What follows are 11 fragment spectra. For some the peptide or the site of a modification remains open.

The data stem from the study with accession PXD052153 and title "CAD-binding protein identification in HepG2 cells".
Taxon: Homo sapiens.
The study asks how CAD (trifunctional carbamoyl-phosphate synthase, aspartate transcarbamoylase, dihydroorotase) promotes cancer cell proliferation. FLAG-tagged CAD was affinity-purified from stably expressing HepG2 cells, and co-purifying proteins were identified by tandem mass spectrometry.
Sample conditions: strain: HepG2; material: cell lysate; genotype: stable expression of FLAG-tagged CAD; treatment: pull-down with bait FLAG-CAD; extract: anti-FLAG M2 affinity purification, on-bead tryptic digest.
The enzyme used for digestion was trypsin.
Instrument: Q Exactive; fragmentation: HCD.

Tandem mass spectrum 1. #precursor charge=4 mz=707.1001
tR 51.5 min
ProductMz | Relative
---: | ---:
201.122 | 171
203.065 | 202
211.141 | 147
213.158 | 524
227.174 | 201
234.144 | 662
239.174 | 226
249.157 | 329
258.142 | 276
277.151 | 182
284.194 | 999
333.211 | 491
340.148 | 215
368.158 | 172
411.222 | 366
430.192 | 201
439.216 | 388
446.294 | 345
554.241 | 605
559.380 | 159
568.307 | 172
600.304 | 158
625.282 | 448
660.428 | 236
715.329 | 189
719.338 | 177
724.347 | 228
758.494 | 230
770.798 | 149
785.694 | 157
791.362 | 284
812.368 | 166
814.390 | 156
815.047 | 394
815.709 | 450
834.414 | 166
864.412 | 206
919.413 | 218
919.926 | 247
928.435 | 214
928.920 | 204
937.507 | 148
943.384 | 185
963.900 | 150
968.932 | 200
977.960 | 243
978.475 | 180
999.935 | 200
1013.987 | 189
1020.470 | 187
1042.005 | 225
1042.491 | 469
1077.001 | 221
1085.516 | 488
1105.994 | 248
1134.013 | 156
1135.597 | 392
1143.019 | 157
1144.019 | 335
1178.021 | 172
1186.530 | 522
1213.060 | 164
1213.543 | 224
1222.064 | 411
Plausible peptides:
#1 GILVASDSGAVELWELDENETLIVSK plus a calcium ion in place of two protons (+37.947 Da), site not determined | 90%
What each peak is: 234.14: y2, 258.14: int VAS, 284.19: b3, 333.21: y3, 446.29: y4, 559.38: y5, 660.43: y6, 919.41: y15-18^2, 919.93: y15-17^2, 928.44: y15^2, 977.96: y16^2, 1042.01: y18^2, 1077.00: y19-17^2, 1085.52: y19^2, 1134.01: y20-18^2, 1143.02: y20^2, 1178.02: y21-17^2, 1186.53: y21^2, 1213.06: y22-18^2, 1213.54: y22-17^2, 1222.06: y22^2

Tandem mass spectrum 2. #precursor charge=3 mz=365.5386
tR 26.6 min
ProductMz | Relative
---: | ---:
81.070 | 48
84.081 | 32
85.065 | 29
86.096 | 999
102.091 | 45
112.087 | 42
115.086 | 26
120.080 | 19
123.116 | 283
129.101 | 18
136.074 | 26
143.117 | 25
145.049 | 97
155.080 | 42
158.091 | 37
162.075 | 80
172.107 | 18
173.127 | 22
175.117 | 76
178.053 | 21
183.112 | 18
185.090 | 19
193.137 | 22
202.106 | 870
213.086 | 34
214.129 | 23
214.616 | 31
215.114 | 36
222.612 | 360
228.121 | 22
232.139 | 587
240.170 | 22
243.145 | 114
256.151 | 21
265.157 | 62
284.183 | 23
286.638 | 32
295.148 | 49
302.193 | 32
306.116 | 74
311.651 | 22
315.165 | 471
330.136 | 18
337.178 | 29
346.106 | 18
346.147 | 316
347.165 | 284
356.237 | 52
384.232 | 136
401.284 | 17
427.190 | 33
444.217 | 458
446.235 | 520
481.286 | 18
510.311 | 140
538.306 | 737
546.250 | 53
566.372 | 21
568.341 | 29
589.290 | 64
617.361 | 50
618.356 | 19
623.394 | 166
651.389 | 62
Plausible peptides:
#1 [Carbamidomethyl]-RGIPGLPDGR | 40%
What each peak is: 86.10: L/I immonium, 112.09: R-17 immonium, 155.08: int PG, 158.09: y1-17, 175.12: y1, 185.09: int PD-28, 213.09: int PD, 214.13: b1, 215.11: y2-17, 222.61: y4^2, 232.14: y2, 330.14: y3-17, 347.17: y3, 356.24: a3, 384.23: b3, 427.19: y4-17, 444.22: y4, 481.29: b4, 510.31: a5, 538.31: b5, 623.39: a6, 651.39: b6

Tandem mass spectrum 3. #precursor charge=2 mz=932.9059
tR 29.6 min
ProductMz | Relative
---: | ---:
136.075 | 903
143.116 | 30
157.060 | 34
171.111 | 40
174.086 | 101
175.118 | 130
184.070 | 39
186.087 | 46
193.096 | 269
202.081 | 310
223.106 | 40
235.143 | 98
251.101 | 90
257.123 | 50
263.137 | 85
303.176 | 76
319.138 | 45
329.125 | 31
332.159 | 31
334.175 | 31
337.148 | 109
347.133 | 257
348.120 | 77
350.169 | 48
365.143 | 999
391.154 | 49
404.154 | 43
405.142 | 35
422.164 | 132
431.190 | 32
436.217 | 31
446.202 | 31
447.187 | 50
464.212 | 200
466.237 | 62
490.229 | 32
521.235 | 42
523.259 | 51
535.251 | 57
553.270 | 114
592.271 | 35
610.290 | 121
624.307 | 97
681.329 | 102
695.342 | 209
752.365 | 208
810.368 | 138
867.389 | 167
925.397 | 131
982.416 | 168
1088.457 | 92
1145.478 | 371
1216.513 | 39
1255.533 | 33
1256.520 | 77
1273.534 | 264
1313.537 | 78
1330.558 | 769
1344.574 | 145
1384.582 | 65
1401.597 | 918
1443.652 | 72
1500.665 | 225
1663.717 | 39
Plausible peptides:
#1 NSYVAGQYD[Carbamidomethyl]DAASYQR | 35%
#2 NSYVAGQYDD[Carbamidomethyl]AASYQR | 35%
What each peak is under the best match: 136.08: Y immonium, 143.12: int VA-28, 171.11: int VA, 174.09: a2, 175.12: y1, 184.07: b2-18, 186.09: int GQ, 202.08: b2, 223.11: int SY-28, 235.14: int YV-28, 251.10: int SY, 257.12: int AGQ, 263.14: int YV, 303.18: y2, 332.16: int SYV-18, 334.18: int YVA, 337.15: a3, 347.13: b3-18, 348.12: b3-17, 350.17: int SYV, 365.14: b3, 436.22: a4, 446.20: b4-18, 447.19: b4-17, 464.21: b4, 466.24: y3, 535.25: b5, 553.27: y4, 592.27: b6, 624.31: y5, 695.34: y6, 810.37: y7, 982.42: y8, 1145.48: y9, 1255.53: y10-18, 1256.52: y10-17, 1273.53: y10, 1313.54: y11-17, 1330.56: y11, 1401.60: y12, 1500.67: y13, 1663.72: y14

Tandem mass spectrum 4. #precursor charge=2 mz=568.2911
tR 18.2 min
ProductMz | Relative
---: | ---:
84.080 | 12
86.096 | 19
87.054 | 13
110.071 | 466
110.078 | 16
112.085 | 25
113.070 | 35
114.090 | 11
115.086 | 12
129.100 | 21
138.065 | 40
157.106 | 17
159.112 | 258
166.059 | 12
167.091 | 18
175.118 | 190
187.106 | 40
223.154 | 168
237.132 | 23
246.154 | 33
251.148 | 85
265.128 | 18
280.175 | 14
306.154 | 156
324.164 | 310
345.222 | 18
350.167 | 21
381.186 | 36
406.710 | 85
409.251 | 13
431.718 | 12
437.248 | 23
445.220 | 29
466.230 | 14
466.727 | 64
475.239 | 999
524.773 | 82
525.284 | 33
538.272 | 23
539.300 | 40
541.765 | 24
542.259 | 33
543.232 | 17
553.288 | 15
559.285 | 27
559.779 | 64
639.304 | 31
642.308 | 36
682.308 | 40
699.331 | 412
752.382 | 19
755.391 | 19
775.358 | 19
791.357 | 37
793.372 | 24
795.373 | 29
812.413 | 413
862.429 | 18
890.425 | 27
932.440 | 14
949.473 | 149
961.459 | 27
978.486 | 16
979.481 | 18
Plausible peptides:
#1 SVHIC[Carbamidomethyl]H[Carbamidomethyl]VAR | 75%
What each peak is: 86.10: L/I immonium, 110.07: H immonium, 112.09: R-17 immonium, 157.11: y1-18, 159.11: a2, 175.12: y1, 187.11: b2, 223.15: int HI-28, 237.13: int VH, 246.15: y2, 251.15: int HI, 306.15: b3-18, 324.16: b3, 345.22: y3, 350.17: y5^2, 406.71: y6^2, 409.25: a4, 437.25: b4, 466.73: y7-17^2, 475.24: y7^2, 524.77: y8^2, 539.30: y4, 559.29: parent-18^2, 559.78: parent-17^2, 682.31: y5-17, 699.33: y5, 791.36: b6, 812.41: y6, 862.43: a7, 890.43: b7, 932.44: y7-17, 949.47: y7, 961.46: b8

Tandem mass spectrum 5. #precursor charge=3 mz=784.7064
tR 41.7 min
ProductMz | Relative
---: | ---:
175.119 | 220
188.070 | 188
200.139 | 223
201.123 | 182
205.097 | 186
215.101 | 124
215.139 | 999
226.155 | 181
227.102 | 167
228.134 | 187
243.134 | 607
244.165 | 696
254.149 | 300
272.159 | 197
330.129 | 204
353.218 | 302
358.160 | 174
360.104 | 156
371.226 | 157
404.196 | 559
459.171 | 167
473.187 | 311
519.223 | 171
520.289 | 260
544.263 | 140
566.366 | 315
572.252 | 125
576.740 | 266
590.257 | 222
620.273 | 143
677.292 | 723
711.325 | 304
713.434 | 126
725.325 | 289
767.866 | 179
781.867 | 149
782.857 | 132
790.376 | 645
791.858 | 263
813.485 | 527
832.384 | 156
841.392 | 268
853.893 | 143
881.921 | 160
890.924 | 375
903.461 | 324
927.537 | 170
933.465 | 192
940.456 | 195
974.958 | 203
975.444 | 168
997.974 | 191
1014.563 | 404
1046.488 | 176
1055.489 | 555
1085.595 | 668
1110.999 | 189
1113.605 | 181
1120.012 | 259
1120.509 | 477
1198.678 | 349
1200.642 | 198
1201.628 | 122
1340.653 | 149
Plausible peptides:
#1 IEDDVVVTQDSPLILSADC[Carbamidomethyl]PK plus a potassium ion in place of a proton (+37.956 Da), site not determined | 90%
What each peak is: 201.12: int VT, 215.10: int DV, 215.14: a2, 226.16: y2-18, 243.13: b2, 244.17: y2, 254.15: int LSA-18, 272.16: int LSA, 330.13: int DDV, 358.16: b3, 360.10: int EDD, 404.20: y3, 459.17: int EDDV, 473.19: b4, 519.22: y4, 544.26: a5, 572.25: b5, 590.26: y5, 677.29: y6, 782.86: y14-18^2, 790.38: y7, 791.86: y14^2, 832.38: y15-18^2, 841.39: y15^2, 881.92: y16-18^2, 890.92: y16^2, 903.46: y8, 940.46: y17^2, 997.97: y18^2, 1046.49: y19-18^2, 1055.49: y19^2, 1111.00: y20-18^2, 1113.61: y10, 1120.01: y20^2, 1120.51: y20^2 isotope, 1200.64: y11

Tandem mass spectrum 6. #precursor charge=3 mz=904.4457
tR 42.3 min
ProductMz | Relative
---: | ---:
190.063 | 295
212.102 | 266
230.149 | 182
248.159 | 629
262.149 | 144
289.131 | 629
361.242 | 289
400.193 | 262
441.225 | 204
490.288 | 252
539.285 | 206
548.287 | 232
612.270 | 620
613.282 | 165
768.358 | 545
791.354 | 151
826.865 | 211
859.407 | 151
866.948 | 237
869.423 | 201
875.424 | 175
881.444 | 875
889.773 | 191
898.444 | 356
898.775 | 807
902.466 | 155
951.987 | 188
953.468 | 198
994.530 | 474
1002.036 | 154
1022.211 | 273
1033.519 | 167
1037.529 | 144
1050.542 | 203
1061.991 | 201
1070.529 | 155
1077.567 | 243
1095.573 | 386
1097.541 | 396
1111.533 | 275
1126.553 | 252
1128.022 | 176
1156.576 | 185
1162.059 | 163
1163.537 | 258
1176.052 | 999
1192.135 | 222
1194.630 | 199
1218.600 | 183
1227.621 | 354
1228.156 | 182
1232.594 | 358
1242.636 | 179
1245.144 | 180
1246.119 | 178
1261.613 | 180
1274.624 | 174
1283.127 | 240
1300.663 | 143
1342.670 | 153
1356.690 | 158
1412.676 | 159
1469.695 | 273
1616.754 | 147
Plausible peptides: no confident match

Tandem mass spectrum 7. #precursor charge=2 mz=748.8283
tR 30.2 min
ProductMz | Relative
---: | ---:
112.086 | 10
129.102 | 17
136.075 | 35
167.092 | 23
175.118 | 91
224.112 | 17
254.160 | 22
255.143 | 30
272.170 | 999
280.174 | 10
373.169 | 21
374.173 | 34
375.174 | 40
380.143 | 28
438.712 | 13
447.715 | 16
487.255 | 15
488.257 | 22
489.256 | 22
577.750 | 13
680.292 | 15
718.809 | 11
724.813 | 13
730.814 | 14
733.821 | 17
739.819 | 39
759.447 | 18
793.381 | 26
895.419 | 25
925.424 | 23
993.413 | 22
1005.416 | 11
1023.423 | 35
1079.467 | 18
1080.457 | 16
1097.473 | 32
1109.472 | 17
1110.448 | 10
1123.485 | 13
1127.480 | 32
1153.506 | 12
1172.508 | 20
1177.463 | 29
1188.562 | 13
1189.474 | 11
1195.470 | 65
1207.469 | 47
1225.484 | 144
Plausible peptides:
#1 VNEISVEVDSDPR and a calcium ion in place of two protons (+37.947 Da), position not fixed by the fragments | 25%
What each peak is: 112.09: R-17 immonium, 175.12: y1, 254.16: y2-18, 255.14: y2-17, 272.17: y2, 680.29: b6, 739.82: parent-18^2, 1005.42: b9-18, 1023.42: b9, 1110.45: b10, 1207.47: b11-18, 1225.48: b11

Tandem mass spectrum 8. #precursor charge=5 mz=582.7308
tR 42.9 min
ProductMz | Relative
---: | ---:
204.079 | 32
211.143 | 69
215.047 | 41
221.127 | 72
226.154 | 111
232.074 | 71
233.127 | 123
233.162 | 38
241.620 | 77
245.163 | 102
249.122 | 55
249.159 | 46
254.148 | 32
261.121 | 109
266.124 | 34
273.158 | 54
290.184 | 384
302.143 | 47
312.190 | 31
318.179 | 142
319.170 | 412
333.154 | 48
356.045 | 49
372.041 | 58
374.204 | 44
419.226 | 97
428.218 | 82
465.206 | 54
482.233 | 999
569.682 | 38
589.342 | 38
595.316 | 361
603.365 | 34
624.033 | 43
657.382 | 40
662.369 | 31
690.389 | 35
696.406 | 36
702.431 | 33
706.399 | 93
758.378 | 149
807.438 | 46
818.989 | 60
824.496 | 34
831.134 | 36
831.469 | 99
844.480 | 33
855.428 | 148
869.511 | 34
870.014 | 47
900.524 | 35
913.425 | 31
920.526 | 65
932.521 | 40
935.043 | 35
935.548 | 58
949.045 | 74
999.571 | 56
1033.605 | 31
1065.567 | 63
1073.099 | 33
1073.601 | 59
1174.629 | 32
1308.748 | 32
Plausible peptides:
#1 [Carbamidomethyl]-IFTPLLHQIELEKPKPIPYIYGSR | 40%
What each peak is: 211.14: int PL, 221.13: int FT-28, 226.15: int KP, 233.13: int PY-28, 241.62: y4^2, 249.12: int FT, 261.12: int PY, 266.12: int HQ, 290.18: a2, 302.14: y3-17, 312.19: int TPL, 318.18: b2, 319.17: y3, 374.20: int IPY, 419.23: b3, 428.22: y7^2, 465.21: y4-17, 482.23: y4, 589.34: int PLLHQ, 595.32: y5, 696.41: int PKPIPY, 758.38: y6, 831.13: y21^3, 831.47: y21^3 isotope, 855.43: y7, 1065.57: y9

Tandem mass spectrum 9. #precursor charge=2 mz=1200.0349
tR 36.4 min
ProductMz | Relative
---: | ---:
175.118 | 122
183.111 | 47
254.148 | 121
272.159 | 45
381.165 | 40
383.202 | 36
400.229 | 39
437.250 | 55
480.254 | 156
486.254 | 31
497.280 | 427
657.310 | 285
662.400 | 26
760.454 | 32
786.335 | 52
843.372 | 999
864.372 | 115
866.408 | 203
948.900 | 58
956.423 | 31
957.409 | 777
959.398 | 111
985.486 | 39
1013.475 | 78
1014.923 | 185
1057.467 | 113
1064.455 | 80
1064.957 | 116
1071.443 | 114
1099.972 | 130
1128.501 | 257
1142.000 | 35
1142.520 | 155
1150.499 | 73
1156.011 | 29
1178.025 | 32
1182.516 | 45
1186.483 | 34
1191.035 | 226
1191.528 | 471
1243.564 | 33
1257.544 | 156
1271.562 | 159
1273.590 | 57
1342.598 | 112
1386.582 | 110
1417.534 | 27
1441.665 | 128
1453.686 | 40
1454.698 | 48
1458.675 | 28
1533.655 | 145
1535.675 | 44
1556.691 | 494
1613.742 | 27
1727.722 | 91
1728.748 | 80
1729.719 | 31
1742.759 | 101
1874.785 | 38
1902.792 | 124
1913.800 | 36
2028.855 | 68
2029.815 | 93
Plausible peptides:
#1 VTAVDWH[Carbamidomethyl]FEEAVDGEC[Carbamidomethyl]PPQR | 90%
What each peak is: 175.12: y1, 183.11: b2-18, 254.15: b3-18, 272.16: b3, 381.17: int WH[Carbamidomethyl], 383.20: y3-17, 400.23: y3, 480.25: y4-17, 486.25: b5, 497.28: y4, 657.31: y5, 843.37: y7, 864.37: y14^2, 866.41: b7, 948.90: y15-17^2, 957.41: y15^2, 985.49: a8, 1013.48: b8, 1014.92: y16^2, 1057.47: y9, 1064.46: y17^2, 1064.96: y17^2 isotope, 1099.97: y18^2, 1128.50: y10, 1142.52: b9, 1150.50: y19^2, 1191.04: parent-18^2, 1191.53: parent-17^2, 1243.56: a10, 1257.54: y11, 1271.56: b10, 1342.60: b11, 1386.58: y12, 1441.67: b12, 1533.66: y13, 1556.69: b13, 1727.72: y14, 1742.76: b15, 1874.79: a16, 1902.79: b16, 1913.80: y15, 2028.86: y16

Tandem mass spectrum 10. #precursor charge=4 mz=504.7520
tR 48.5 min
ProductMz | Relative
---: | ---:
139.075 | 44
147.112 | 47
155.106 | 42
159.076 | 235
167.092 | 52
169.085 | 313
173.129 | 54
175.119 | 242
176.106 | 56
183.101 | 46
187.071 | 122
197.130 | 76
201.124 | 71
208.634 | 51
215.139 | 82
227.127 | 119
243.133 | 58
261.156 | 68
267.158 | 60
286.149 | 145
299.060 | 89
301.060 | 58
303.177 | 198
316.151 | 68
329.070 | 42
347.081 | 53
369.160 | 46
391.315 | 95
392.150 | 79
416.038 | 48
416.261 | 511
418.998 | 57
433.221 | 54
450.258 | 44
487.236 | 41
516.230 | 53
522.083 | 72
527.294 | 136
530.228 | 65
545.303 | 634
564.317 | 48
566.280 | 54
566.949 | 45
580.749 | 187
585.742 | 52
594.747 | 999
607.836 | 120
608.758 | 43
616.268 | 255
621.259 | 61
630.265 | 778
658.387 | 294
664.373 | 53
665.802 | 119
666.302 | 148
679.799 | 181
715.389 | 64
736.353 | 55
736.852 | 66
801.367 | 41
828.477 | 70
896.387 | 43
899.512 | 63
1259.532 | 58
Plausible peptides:
#1 FTAPQAELYEAVLEIQR and a potassium ion in place of a proton (+37.956 Da), position not fixed by the fragments | 90%
What each peak is: 175.12: y1, 208.63: y3^2, 286.15: y2-17, 303.18: y2, 416.26: y3, 527.29: y4-18, 545.30: y4, 658.39: y5, 896.39: b8, 1259.53: b11

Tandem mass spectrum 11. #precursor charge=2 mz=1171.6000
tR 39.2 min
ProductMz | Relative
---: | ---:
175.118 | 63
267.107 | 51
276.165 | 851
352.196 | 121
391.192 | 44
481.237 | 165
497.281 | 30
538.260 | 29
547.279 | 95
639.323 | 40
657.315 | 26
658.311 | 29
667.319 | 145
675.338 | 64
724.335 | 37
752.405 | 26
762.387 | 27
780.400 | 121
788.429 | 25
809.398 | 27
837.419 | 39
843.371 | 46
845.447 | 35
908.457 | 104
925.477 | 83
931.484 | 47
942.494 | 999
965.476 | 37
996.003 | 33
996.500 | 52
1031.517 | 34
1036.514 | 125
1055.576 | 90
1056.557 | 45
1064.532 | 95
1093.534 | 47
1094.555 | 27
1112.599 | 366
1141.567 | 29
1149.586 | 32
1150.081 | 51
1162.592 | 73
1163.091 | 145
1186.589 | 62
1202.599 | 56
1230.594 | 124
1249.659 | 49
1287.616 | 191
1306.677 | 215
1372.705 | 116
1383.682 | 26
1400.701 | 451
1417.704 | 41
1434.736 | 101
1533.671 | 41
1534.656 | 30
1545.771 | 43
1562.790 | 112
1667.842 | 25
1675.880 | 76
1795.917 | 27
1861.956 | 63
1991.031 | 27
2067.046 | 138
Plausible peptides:
#1 TLHEWLQQH[Carbamidomethyl]GIPGLQGVDTR | 75%
What each peak is: 175.12: y1, 267.11: int HE, 276.17: y2, 352.20: b3, 391.19: y3, 481.24: b4, 547.28: y5, 639.32: a5, 658.31: y6-17, 667.32: b5, 675.34: y6, 752.41: a6, 762.39: b6-18, 780.40: b6, 845.45: y8, 908.46: b7, 931.48: y16^2, 942.49: y9, 996.00: y17^2, 996.50: y17^2 isotope, 1036.51: b8, 1055.58: y10, 1064.53: y18^2, 1112.60: y11, 1162.59: parent-18^2, 1163.09: parent-17^2, 1202.60: a9, 1230.59: b9, 1287.62: b10, 1306.68: y12, 1372.71: a11, 1383.68: b11-17, 1400.70: b11, 1417.70: y13-17, 1434.74: y13, 1545.77: y14-17, 1562.79: y14, 1667.84: b14, 1675.88: y15, 1795.92: b15, 1861.96: y16, 2067.05: b18